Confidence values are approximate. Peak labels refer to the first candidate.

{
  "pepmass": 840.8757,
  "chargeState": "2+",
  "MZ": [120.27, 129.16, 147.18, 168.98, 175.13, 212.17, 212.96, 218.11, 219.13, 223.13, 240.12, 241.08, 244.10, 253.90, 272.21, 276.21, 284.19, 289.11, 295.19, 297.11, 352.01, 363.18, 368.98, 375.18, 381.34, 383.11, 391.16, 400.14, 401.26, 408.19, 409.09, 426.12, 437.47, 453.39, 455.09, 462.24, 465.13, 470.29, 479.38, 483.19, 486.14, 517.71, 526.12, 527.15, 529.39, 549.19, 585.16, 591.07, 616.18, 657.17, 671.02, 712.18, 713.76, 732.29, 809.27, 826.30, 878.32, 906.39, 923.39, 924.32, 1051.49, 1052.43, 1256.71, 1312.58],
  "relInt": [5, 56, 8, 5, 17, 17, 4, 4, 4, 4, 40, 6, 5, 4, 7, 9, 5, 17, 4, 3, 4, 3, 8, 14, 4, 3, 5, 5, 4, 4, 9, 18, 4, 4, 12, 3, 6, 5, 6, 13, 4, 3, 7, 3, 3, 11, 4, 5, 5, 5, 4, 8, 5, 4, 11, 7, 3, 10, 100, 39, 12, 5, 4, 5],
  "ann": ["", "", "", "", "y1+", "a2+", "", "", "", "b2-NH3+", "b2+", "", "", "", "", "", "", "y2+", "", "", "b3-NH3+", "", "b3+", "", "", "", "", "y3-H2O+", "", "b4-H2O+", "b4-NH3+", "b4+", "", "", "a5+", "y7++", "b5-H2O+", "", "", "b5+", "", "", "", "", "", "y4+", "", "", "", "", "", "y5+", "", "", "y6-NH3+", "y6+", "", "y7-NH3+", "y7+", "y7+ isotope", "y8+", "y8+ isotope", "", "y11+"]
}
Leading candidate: [-17.0265]-QQEGGFKPNYMENR
Confidence in the match: 99%
Modified residues: ammonia loss on the N-terminus; Elemental formula: C72H105N21O24S; Mass error: +0.4 ppm; From protein: Paraspeckle component 1 (Pspc1, Q8R326); Protein positions: 374-387; Measured neutral mass: 1679.737 Da

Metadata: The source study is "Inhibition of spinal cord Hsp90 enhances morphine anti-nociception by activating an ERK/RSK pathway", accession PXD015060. Sampled organism(s): Mus musculus. Conditions of this sample: material: spinal cord lysate; extract: SDS-PAGE gel slice, in-gel trypsin digest. Recorded on Orbitrap Fusion Lumos. Fragment m/z values are accurate only to about 0.5.